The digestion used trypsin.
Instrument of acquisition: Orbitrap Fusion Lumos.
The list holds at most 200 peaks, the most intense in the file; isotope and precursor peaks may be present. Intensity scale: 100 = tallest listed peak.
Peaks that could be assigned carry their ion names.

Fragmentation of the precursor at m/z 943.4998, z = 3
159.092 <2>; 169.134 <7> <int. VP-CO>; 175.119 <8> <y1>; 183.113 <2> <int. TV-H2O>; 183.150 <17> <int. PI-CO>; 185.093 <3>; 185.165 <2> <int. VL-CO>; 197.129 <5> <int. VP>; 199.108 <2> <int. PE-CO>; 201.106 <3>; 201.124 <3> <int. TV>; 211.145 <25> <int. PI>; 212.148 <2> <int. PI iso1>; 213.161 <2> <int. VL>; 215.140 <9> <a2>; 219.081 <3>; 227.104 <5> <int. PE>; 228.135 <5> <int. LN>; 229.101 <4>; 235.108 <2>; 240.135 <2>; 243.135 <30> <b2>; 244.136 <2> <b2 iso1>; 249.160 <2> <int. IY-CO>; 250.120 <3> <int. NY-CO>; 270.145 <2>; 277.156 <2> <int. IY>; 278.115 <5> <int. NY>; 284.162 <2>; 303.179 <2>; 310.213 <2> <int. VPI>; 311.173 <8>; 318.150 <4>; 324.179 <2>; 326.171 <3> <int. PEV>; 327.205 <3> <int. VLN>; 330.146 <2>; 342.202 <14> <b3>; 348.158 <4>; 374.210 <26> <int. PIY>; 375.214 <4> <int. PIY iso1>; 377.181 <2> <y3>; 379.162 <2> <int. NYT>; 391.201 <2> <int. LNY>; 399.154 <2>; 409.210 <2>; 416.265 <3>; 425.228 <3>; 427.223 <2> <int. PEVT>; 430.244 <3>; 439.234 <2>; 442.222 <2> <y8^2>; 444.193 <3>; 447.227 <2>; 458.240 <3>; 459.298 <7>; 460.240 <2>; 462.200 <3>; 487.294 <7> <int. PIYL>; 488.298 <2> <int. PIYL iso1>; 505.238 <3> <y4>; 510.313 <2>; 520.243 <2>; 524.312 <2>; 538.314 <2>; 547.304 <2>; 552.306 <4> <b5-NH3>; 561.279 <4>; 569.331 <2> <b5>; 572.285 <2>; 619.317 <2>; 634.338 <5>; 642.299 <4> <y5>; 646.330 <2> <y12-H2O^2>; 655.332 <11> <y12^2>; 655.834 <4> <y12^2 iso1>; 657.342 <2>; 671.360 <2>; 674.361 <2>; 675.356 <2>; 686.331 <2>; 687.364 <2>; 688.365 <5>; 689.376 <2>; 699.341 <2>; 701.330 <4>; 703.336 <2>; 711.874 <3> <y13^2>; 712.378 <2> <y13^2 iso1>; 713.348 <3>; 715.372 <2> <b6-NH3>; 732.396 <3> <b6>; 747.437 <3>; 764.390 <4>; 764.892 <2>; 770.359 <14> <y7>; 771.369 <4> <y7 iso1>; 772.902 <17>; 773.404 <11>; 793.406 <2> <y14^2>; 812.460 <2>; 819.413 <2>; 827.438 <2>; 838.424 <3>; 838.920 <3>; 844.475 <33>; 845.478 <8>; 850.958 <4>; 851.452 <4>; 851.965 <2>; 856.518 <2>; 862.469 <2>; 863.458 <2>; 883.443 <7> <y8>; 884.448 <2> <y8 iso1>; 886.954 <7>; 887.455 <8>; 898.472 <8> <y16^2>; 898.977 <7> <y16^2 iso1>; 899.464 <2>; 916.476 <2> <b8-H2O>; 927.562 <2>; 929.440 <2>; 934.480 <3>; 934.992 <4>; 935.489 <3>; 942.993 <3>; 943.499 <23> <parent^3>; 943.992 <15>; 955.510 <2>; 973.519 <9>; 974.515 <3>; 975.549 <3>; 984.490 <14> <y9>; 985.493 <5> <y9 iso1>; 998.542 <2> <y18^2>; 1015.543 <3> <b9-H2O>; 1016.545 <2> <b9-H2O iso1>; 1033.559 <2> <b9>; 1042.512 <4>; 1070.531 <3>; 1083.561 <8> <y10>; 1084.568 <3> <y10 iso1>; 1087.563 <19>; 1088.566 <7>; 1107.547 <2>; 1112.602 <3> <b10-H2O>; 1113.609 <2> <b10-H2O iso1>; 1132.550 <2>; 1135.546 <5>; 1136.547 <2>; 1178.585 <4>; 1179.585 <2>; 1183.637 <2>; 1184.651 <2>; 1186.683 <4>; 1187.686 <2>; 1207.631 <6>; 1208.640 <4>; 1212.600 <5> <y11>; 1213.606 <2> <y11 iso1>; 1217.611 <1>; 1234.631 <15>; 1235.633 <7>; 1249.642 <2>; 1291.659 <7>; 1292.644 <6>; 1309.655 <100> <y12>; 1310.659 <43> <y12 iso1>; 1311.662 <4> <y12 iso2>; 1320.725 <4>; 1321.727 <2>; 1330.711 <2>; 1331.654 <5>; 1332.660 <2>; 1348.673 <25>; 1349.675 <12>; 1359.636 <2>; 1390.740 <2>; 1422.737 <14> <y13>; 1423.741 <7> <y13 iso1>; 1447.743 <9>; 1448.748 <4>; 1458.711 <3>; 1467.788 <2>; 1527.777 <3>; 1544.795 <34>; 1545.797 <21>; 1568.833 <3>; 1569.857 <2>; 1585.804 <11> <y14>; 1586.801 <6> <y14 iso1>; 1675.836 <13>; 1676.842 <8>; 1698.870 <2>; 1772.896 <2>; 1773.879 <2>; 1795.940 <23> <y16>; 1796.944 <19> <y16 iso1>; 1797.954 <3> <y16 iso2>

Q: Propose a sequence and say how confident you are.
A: LEVLNYTTVPIYLPEVTIGAHQSDR
Estimated confidence: 99%

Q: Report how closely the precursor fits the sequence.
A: Theoretical m/z 943.4991; mass error +0.7 ppm.